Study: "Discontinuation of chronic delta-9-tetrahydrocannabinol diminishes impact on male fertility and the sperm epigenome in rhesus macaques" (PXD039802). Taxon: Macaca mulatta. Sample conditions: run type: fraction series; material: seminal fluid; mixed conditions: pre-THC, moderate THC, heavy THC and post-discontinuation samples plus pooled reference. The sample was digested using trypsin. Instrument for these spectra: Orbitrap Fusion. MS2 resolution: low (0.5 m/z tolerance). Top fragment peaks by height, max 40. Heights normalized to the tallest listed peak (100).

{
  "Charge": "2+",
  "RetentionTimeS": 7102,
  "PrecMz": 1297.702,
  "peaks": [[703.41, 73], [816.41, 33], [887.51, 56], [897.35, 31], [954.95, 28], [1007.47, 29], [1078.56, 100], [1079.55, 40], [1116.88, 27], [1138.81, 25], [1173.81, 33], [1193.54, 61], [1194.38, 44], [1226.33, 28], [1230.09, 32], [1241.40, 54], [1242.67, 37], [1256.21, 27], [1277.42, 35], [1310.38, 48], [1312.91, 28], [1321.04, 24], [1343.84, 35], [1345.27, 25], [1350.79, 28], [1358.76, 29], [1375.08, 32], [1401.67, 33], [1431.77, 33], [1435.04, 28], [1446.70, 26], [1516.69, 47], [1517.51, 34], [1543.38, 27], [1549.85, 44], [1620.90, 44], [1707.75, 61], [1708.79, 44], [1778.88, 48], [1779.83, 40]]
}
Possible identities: {"[+304.2071]-GVLELASAQLDDAGVYTAEVIR": 0.90}
Formula: C108[13C]7H189N27[15N]2O38
Intensity explained: 57%
Bonds covered: 10 of 21
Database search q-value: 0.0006
Protein match: V-set and immunoglobulin domain containing 10 like (VSIG10L, F7DFE6)
Residues whose order the peaks leave open: V2-E4, L10-D11, G14-R22
Assigned peaks: 1007.47 -> y9+; 1078.56 -> y10+; 1193.54 -> y11+; 1549.85 -> y14+; 1620.90 -> y15+; 1707.75 -> y16+; 1778.88 -> y17+; 1116.88 -> y21++; 703.41 -> b4+; 816.41 -> b5+; 887.51 -> b6+; 1173.81 -> b9+; 1401.67 -> b11+; 1516.69 -> b12+; 1079.55 -> y10+ M+1; 1194.38 -> y11+ M+1; 1517.51 -> b12+ M+1; 1708.79 -> y16+ M+1; 1779.83 -> y17+ M+1